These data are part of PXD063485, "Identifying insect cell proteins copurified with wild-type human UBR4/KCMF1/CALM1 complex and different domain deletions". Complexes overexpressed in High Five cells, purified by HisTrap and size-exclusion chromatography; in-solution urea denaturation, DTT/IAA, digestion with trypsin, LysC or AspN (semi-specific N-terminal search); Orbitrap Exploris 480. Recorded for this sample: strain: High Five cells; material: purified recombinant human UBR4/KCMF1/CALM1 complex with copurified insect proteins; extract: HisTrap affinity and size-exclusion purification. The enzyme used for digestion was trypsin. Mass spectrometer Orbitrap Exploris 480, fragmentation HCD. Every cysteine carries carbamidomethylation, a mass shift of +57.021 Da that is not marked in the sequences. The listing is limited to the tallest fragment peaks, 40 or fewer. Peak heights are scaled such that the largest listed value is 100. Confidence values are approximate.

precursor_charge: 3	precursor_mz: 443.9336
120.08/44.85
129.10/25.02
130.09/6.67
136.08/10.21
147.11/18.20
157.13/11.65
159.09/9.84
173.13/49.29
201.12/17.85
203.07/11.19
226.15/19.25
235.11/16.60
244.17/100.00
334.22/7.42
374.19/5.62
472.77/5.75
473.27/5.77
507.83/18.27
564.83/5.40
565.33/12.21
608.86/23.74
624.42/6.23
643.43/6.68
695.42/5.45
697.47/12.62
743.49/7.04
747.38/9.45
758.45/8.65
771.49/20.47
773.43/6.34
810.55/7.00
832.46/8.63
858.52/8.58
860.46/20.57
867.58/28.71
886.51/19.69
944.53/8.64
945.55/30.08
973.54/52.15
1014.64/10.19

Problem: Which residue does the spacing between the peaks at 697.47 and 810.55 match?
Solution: Subtraction gives 113.08, which matches the residue mass of leucine or isoleucine (L/I) (113.08).

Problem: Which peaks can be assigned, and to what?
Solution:
y1	147.11
y2	244.17
y6	697.47
y7	810.55
y8	867.58
y9	1014.64
y9^2+	507.83
y10^2+	565.33
y11^2+	608.86
b2	201.12
b8	860.46
b9	973.54
y1-18	129.10
y1-17	130.09
y2-18	226.15
a2	173.13
a8	832.46
a9	945.55
int SD	203.07
immonium F	120.08

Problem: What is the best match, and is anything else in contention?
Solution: {"ISDFGLARIIPK": "99%"}

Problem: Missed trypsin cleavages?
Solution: Cleavage did not occur after R8; the total is 1.

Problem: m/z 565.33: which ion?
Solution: Peak m/z 565.33 -> y10^2+: the last 10 residues (DFGLARIIPK), charge 2+.

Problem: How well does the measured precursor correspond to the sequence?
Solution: Calculated m/z 443.9345 implies an error of -2.0 ppm.